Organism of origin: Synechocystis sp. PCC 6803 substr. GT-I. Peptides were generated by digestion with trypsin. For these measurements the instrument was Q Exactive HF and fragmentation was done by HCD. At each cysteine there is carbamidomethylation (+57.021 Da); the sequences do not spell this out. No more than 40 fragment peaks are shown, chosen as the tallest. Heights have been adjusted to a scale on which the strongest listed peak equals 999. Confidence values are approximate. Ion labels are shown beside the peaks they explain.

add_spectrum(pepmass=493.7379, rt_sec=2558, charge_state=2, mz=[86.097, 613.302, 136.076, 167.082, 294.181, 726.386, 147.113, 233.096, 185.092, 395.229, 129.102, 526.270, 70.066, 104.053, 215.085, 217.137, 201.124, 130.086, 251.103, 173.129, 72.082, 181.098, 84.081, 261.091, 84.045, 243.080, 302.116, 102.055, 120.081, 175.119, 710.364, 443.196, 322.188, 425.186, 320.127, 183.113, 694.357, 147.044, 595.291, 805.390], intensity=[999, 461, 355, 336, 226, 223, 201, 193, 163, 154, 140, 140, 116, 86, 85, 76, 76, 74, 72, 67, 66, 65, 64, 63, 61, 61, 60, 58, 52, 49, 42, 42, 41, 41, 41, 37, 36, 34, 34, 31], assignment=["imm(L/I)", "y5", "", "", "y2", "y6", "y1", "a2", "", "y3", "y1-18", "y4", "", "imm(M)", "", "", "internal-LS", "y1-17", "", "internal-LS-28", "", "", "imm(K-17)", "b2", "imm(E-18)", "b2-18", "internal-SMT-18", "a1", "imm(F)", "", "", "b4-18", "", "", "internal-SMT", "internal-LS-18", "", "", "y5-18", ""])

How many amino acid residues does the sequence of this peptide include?
It contains 8 residues.

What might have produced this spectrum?
- EMLSMTFK [high, 99%]